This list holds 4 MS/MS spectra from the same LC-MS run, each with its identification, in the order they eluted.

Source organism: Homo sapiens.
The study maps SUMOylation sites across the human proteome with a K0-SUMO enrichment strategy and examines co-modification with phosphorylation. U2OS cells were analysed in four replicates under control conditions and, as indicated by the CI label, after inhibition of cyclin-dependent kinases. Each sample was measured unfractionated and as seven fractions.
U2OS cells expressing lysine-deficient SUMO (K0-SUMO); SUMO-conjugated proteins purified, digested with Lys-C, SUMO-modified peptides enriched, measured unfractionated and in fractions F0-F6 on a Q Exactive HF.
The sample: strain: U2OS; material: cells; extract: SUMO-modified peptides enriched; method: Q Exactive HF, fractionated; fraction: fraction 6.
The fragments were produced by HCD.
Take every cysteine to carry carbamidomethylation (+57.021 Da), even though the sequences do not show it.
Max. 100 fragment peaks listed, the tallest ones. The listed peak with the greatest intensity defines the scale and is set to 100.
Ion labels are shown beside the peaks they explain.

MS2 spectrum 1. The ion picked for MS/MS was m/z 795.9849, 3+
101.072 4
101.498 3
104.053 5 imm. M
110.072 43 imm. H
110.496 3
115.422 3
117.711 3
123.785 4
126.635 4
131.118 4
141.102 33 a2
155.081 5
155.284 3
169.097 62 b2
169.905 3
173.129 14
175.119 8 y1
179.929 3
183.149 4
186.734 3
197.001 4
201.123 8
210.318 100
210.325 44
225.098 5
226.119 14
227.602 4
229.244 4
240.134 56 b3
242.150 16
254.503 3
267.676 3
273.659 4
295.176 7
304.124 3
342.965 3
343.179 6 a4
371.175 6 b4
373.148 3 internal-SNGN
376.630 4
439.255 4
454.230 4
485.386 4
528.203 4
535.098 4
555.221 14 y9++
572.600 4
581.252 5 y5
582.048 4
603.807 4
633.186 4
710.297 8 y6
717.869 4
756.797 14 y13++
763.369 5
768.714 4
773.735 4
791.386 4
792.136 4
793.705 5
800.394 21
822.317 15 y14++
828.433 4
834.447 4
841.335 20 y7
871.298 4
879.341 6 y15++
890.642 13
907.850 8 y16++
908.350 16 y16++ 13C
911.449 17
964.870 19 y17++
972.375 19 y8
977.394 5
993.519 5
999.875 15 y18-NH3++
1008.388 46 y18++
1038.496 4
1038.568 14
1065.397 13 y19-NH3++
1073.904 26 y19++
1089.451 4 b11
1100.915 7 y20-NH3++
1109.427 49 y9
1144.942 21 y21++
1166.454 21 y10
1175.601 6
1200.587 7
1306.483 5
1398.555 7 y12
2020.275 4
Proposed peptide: PAAMSNGNMNTMGHMMEMMGSR [0.99]

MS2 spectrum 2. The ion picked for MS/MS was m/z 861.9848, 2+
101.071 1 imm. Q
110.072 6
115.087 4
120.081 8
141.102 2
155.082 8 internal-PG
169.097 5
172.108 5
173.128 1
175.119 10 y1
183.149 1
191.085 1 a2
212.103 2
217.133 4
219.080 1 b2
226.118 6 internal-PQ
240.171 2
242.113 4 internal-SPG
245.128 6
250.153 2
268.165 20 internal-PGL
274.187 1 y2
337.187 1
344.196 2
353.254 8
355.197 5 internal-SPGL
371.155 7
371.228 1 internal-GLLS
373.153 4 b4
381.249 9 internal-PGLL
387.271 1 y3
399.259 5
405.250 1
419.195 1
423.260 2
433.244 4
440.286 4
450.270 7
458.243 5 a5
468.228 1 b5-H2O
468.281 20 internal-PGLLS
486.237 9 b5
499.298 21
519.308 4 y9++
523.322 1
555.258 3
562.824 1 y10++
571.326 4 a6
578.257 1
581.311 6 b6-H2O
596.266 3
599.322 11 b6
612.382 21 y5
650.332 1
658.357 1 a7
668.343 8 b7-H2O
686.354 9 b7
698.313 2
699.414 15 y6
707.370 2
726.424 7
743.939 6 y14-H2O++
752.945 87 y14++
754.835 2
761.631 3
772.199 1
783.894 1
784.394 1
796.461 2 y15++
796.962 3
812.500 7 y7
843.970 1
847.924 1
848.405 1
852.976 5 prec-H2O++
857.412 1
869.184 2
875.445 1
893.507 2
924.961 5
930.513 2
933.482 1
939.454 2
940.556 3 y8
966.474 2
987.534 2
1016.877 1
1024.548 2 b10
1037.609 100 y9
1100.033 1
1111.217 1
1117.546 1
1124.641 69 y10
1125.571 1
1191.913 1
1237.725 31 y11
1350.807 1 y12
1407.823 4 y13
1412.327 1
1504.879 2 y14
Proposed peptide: MSPGLLSPQLSPQLVR [0.99]

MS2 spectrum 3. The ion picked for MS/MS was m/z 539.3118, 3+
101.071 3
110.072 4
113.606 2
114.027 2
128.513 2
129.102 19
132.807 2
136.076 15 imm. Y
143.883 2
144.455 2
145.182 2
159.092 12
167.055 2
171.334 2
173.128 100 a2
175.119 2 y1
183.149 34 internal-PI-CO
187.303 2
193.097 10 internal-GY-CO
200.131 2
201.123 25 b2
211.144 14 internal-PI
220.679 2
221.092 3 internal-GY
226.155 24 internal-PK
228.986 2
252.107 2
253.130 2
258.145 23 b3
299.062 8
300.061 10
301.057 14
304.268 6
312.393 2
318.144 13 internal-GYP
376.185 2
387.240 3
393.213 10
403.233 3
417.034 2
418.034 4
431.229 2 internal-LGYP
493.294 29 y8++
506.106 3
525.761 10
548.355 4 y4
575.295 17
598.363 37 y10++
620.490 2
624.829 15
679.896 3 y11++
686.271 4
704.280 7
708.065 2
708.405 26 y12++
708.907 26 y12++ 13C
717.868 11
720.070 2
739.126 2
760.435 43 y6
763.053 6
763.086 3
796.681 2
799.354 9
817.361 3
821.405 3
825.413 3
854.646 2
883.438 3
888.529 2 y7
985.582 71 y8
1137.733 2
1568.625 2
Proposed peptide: SLGYPIPKPDLIFR [0.99]

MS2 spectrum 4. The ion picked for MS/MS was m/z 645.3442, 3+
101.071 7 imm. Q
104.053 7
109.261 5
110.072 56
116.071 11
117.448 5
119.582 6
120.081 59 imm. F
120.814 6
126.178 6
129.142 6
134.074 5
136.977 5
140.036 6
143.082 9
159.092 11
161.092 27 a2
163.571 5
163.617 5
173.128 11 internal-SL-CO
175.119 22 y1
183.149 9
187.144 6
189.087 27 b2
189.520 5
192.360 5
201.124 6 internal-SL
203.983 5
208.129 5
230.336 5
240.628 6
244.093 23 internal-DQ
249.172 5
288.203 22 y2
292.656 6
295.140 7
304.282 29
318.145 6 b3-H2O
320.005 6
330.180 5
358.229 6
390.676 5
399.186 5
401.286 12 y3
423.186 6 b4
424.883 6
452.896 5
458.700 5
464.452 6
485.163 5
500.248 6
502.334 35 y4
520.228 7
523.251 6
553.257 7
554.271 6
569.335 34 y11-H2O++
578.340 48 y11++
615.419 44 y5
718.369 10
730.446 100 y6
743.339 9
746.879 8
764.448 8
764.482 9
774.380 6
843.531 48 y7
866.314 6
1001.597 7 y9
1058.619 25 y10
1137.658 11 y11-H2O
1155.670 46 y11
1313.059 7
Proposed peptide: STFSLDQPGGTLDLTLIR [0.99]